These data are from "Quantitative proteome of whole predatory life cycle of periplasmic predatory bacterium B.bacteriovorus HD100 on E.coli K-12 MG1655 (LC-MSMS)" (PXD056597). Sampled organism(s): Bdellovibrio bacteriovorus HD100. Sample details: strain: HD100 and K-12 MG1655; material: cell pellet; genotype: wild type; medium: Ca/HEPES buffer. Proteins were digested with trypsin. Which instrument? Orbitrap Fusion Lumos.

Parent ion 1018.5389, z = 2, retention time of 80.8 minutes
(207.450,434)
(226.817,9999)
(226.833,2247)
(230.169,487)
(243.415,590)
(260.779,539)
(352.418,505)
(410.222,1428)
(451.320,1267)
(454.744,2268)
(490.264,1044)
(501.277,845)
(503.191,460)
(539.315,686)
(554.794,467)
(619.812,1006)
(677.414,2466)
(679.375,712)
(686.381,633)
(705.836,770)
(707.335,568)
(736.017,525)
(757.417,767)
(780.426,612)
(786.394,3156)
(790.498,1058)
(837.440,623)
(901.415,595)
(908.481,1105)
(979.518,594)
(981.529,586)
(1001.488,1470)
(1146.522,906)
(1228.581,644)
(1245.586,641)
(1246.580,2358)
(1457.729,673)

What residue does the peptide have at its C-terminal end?
Lysine, symbol K.

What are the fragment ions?
y1 at 451.320 | y3 at 677.414 | y4 at 790.498 | b2 at 539.315 | b3 at 686.381 | b4 at 757.417 | b6 at 1001.488 | b8 at 1246.580

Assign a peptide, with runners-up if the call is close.
[+304.2071]-SFFAEDMNLPEK[+304.2071]
Conf.: 99%